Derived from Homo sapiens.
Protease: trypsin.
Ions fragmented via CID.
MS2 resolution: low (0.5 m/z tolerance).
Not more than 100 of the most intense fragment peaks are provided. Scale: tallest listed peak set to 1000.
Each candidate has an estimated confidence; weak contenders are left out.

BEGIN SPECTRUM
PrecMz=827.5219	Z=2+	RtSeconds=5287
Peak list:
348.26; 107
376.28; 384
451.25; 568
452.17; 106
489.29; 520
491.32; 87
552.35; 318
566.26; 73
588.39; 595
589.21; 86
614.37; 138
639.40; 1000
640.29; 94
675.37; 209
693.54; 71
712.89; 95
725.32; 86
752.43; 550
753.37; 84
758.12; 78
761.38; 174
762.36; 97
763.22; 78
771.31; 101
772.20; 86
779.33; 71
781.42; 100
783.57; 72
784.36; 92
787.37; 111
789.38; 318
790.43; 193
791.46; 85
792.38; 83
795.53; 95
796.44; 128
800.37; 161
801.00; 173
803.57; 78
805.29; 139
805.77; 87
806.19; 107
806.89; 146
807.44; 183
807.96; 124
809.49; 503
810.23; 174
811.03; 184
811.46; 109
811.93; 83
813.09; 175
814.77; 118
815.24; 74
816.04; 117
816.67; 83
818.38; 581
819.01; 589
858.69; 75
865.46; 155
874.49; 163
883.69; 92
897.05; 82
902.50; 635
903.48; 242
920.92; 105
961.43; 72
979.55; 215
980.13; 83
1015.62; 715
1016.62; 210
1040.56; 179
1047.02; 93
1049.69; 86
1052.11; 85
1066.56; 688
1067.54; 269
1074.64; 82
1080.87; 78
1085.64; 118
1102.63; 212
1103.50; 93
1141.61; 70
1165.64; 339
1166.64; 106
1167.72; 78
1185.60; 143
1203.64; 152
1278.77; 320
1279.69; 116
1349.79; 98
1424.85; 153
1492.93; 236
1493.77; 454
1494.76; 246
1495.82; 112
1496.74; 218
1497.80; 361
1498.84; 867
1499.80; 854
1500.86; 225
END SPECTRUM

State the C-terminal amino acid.
Residue: lysine (K).

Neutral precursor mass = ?
The expression (m/z − 1.00728) × 2 evaluates to 1653.029 Da.

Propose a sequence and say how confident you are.
(+304.21)-ALVSNLISTK(+304.21), very high

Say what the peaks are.
ion	m/z
y(1)	451.25
y(2)	552.35
y(3)	639.40
y(4)	752.43
y(5)	865.46
y(6)	979.55
y(7)	1066.56
y(8)	1165.64
y(9)	1278.77
b(1)	376.28
b(2)	489.29
b(3)	588.39
b(4)	675.37
b(5)	789.38
b(6)	902.50
b(7)	1015.62
b(8)	1102.63
b(9)	1203.64
y(6)-H2O	961.43
b(8)-NH3	1085.64
b(9)-H2O	1185.60
a(1)	348.26
a(6)	874.49
a(8)	1074.64
precursor-H2O++	818.38
y(1) iso1	452.17
b(3) iso1	589.21
y(3) iso1	640.29
y(4) iso1	753.37
b(5) iso1	790.43
b(6) iso1	903.48
b(7) iso1	1016.62
y(7) iso1	1067.54
b(8) iso1	1103.50
y(8) iso1	1166.64
y(9) iso1	1279.69

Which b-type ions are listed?
b1, b2, b3, b4, b5, b6, b7, b8 and b9.